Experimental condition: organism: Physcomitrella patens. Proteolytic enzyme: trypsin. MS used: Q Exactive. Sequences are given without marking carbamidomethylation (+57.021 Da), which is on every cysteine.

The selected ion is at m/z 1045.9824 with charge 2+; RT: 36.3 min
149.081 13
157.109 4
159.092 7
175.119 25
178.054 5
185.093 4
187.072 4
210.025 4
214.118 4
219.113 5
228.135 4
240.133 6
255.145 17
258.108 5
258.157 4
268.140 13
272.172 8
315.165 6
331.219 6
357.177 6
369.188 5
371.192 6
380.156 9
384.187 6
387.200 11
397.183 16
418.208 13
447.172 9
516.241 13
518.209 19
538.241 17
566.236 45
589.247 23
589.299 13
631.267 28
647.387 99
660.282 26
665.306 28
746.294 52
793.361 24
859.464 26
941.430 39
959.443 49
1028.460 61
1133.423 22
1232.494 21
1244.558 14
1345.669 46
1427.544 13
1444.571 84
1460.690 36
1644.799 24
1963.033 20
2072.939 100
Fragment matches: 175.119: y1; 272.172: y2; 647.387: y5; 859.464: y7; 1345.669: y11; 1460.690: y12; 258.157: b2; 387.200: b3; 516.241: b4; 631.267: b5; 746.294: b6; 1133.423: b9; 1232.494: b10; 1444.571: b12; 157.109: y1-H2O; 255.145: y2-NH3; 418.208: y3-NH3; 369.188: b3-H2O; 1427.544: b12-NH3
Proposed sequence: RTEEDDEEEVPDVIYPR
Posterior probability: 0.99
PTMs: none; Molecular formula: C88H135N23O36; Error: +3.0 ppm; Cleavages seen: 10 of 16; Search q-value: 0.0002; Residues the ladder does not order: R1-T2, P11-D12, V13-Y15